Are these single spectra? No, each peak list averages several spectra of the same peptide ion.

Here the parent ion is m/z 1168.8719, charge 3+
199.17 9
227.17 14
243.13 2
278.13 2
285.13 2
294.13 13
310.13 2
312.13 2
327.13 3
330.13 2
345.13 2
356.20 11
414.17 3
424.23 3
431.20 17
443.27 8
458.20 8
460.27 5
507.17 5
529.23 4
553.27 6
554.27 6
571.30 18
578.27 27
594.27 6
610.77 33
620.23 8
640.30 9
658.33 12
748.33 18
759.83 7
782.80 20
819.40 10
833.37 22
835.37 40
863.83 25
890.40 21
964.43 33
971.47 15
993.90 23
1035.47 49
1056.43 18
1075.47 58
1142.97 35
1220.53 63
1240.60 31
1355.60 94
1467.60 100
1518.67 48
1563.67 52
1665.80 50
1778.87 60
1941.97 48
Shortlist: {"ILESQSSSSHLADYFLYNNDGQAESGIFHM[Oxidation]K": "99%"}
Formula: C153H226N40O53S; Monoisotopic mass: 3503.5940 Da; Backbone bonds with an ion: 21 of 30
Peak identities: [(199.17, "a2"), (227.17, "b2"), (294.13, "y2"), (356.20, "b3"), (414.17, "y3-NH3"), (431.20, "y3"), (443.27, "b4"), (460.27, "b9++"), (529.23, "b10++"), (553.27, "b5-H2O"), (554.27, "b5-NH3"), (571.30, "b5"), (578.27, "y4"), (610.77, "y11++"), (640.30, "b6-H2O"), (658.33, "b6"), (748.33, "y6"), (759.83, "b14++"), (782.80, "y14++"), (833.37, "b15++"), (835.37, "y7"), (863.83, "y15++"), (890.40, "b16++"), (964.43, "y8"), (971.47, "b17++"), (993.90, "y17++"), (1035.47, "y9"), (1056.43, "b10"), (1075.47, "y18++"), (1142.97, "b20++"), (1220.53, "y11"), (1240.60, "b12"), (1355.60, "b13"), (1467.60, "y26++"), (1518.67, "b14"), (1563.67, "y14"), (1665.80, "b15"), (1778.87, "b16"), (1941.97, "b17")]

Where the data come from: Sample from Rattus norvegicus. Frag. method: CID. Fragment m/z values are accurate only to about 0.5.